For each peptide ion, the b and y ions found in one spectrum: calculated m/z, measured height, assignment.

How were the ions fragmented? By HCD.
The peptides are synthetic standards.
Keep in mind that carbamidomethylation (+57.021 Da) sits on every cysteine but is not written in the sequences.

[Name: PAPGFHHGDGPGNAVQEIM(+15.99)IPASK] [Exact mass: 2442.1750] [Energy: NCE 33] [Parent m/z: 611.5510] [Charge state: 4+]
# m/z  relative abundance  Annotation
147.113  8  y(1)
169.097  28  b(2)
234.145  14  y(2)
266.150  1  b(3)
305.182  5  y(3)
331.681  1  y(6)^2+
376.505  1  b(12)^3+
388.223  3  y(7)^2+
402.235  100  y(4)
414.520  18  b(13)^3+
438.199  8  b(14)^3+
458.707  2  b(9)^2+
470.240  3  b(5)
487.217  9  b(10)^2+
513.908  1  b(16)^3+
515.319  15  y(5)
516.773  2  y(9)^2+
556.922  2  b(17)^3+
564.255  26  b(12)^2+
607.299  4  b(6)
621.276  78  b(13)^2+
656.794  77  b(14)^2+
662.354  25  y(6)
706.329  12  b(15)^2+
744.358  6  b(7)
764.395  1  y(15)^2+
770.358  7  b(16)^2+
775.438  19  y(7)
834.879  9  b(17)^2+
891.421  1  b(18)^2+
904.481  23  y(8)
916.406  7  b(9)
964.939  1  b(19)^2+
973.427  3  b(10)
1032.539  29  y(9)
1127.502  2  b(12)
1131.608  2  y(10)
1241.545  2  b(13)
1312.582  2  b(14)
1411.650  1  b(15)

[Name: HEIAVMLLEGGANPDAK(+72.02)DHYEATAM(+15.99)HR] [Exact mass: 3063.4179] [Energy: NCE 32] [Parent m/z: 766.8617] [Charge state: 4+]
# m/z  relative abundance  Annotation
175.119  71  y(1)
226.119  4  b(4)^2+
267.109  5  b(2)
312.178  7  y(2)
316.153  12  y(5)^2+
380.193  10  b(3)
397.715  25  b(7)^2+
416.181  2  y(10)^3+
451.230  23  b(4)
459.213  22  y(3)
518.778  5  b(9)^2+
530.250  3  y(4)
547.289  6  b(10)^2+
550.298  37  b(5)
577.258  7  y(14)^3+
615.272  13  y(15)^3+
623.767  10  y(10)^2+
631.298  10  y(5)
645.316  7  b(18)^3+
668.340  24  b(13)^2+
681.339  100  b(6)
702.335  15  y(6)
759.344  18  y(12)^2+
774.380  3  b(15)^2+
794.423  94  b(7)
795.369  2  y(21)^3+
816.857  7  y(13)^2+
831.378  1  y(7)
865.384  37  y(14)^2+
907.507  12  b(8)
922.405  7  y(15)^2+
957.924  2  y(16)^2+
986.434  12  y(17)^2+
994.441  18  y(8)
1014.945  21  y(18)^2+
1036.550  3  b(9)
1079.466  8  y(19)^2+
1131.500  1  y(9)
1136.008  8  y(20)^2+
1307.605  3  y(23)^2+
1445.660  6  b(26)^2+

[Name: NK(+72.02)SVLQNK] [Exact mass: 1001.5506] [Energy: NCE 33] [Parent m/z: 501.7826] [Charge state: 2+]
# m/z  relative abundance  Annotation
147.113  11  y(1)
301.187  2  y(5)^2+
315.166  21  b(2)
389.214  90  y(3)
402.198  3  b(3)
428.730  1  b(7)^2+
501.267  2  b(4)
502.298  96  y(4)
601.367  58  y(5)
688.399  100  y(6)

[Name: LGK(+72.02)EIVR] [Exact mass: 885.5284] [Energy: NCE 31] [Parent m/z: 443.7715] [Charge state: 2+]
# m/z  relative abundance  Annotation
171.113  17  b(2)
175.119  50  y(1)
274.187  15  y(2)
307.181  2  b(5)^2+
358.719  20  y(5)^2+
371.229  16  b(3)
387.229  7  y(6)^2+
387.271  21  y(3)
500.271  5  b(4)
516.314  54  y(4)
613.356  5  b(5)
712.424  1  b(6)
716.430  26  y(5)
773.452  100  y(6)

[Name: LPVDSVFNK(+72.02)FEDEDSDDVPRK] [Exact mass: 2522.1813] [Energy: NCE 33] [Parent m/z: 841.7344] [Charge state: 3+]
# m/z  relative abundance  Annotation
147.113  100  y(1)
211.144  33  b(2)
310.213  19  b(3)
400.267  63  y(3)
499.335  50  y(4)
536.787  28  b(9)^2+
588.262  22  y(10)^2+
758.408  22  b(7)
816.421  45  y(7)
872.451  57  b(8)
931.448  62  y(8)
1107.495  36  y(18)^2+
1175.517  60  y(10)
1304.560  67  y(11)
1451.629  30  y(12)

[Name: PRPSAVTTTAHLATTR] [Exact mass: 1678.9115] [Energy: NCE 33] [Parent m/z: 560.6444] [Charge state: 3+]
# m/z  relative abundance  Annotation
175.119  22  y(1)
254.161  20  b(2)
349.701  69  y(6)^2+
377.214  19  y(3)
438.246  28  b(4)
448.251  71  y(4)
509.283  18  b(5)
560.299  100  b(11)^2+
561.336  68  y(5)
608.352  32  b(6)
698.394  62  y(6)
709.399  19  b(7)
769.432  34  y(7)
870.479  21  y(8)
971.527  18  y(9)
982.532  60  b(10)

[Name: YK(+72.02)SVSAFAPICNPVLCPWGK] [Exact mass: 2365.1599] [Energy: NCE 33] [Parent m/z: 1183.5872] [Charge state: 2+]
# m/z  relative abundance  Annotation
147.113  12  y(1)
204.134  16  y(2)
364.187  65  b(2)
390.214  16  y(3)
451.219  42  b(3)
487.266  100  y(4)
803.900  7  b(14)^2+
926.462  13  b(8)

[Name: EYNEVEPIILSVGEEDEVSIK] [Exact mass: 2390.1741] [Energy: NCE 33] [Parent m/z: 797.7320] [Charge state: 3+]
# m/z  relative abundance  Annotation
147.113  15  y(1)
260.197  5  y(2)
293.113  5  b(2)
347.229  36  y(3)
407.156  8  b(3)
446.297  15  y(4)
536.199  11  b(4)
575.340  12  y(5)
635.267  14  b(5)
690.367  12  y(6)
764.310  26  b(6)
819.409  12  y(7)
861.362  7  b(7)
948.452  18  y(8)
974.447  30  b(8)
1005.474  100  y(9)
1087.531  12  b(9)
1104.542  20  y(10)
1191.574  35  y(11)
1200.615  4  b(10)
1304.658  15  y(12)
1417.742  4  y(13)

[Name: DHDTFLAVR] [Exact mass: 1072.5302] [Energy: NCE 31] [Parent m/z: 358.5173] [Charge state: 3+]
# m/z  relative abundance  Annotation
173.116  3  y(3)^2+
175.119  33  y(1)
229.658  1  y(4)^2+
253.093  19  b(2)
274.187  19  y(2)
345.224  100  y(3)
365.164  1  b(6)^2+
368.120  12  b(3)
458.309  38  y(4)
469.168  32  b(4)
616.236  31  b(5)
729.320  5  b(6)
800.357  1  b(7)

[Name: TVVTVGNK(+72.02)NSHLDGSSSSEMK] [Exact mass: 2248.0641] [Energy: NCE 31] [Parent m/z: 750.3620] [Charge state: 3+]
# m/z  relative abundance  Annotation
147.113  14  y(1)
201.123  100  b(2)
204.102  1  y(3)^2+
278.153  12  y(2)
300.192  13  b(3)
401.239  9  b(4)
407.196  1  y(3)
493.269  2  b(9)^2+
500.308  3  b(5)
581.260  1  y(5)
589.261  4  y(11)^2+
668.292  2  y(6)
689.799  4  y(13)^2+
719.370  2  b(13)^2+
755.324  2  y(7)
789.857  3  y(14)^2+
812.345  10  y(8)
846.878  2  y(15)^2+
871.488  2  b(8)
875.389  40  y(16)^2+
924.923  16  y(17)^2+
927.372  14  y(9)
975.447  21  y(18)^2+
1024.981  17  y(19)^2+
1040.456  9  y(10)
1074.516  5  y(20)^2+
1177.515  4  y(11)
1264.547  4  y(12)
1378.590  6  y(13)
1749.771  1  y(16)

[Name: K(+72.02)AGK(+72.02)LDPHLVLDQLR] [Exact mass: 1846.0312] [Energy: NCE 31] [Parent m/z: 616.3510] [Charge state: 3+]
# m/z  relative abundance  Annotation
175.119  21  y(1)
266.148  1  y(4)^2+
272.160  51  b(2)
288.203  6  y(2)
329.182  29  b(3)
372.224  4  y(6)^2+
379.208  2  b(6)^2+
416.262  21  y(3)
428.766  1  y(7)^2+
496.264  7  b(8)^2+
497.296  50  y(8)^2+
529.298  20  b(4)
531.289  10  y(4)
545.822  100  y(9)^2+
552.806  2  b(9)^2+
602.340  2  b(10)^2+
603.336  4  y(10)^2+
642.382  9  b(5)
644.373  30  y(5)
659.878  5  y(11)^2+
716.396  3  b(12)^2+
743.441  48  y(6)
757.409  25  b(6)
759.936  2  y(12)^2+
780.425  1  b(13)^2+
788.446  36  y(13)^2+
823.965  23  y(14)^2+
854.462  1  b(7)
856.525  59  y(7)
991.521  2  b(8)
993.584  9  y(8)
1090.637  22  y(9)
1205.664  5  y(10)
1318.748  3  y(11)

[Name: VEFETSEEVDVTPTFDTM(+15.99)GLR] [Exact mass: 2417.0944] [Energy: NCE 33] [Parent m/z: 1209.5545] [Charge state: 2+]
# m/z  relative abundance  Annotation
175.119  44  y(1)
229.118  97  b(2)
376.187  23  b(3)
593.308  34  y(5)
1053.503  100  y(9)
1154.551  55  y(10)
1253.620  19  y(11)
1368.646  38  y(12)

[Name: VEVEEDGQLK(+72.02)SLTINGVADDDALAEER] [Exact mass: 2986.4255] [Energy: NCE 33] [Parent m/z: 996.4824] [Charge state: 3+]
# m/z  relative abundance  Annotation
175.119  21  y(1)
229.118  50  b(2)
304.162  18  y(2)
328.187  11  b(3)
433.204  10  y(3)
457.229  10  b(4)
504.241  23  y(4)
617.325  13  y(5)
688.362  32  y(6)
701.299  7  b(6)
803.389  24  y(7)
886.379  10  b(8)
918.416  30  y(8)
999.463  17  b(9)
1033.443  39  y(9)
1104.480  100  y(10)
1199.579  8  b(10)
1203.549  13  y(11)
1260.570  36  y(12)
1374.613  33  y(13)
1487.697  8  y(14)
1588.745  5  y(15)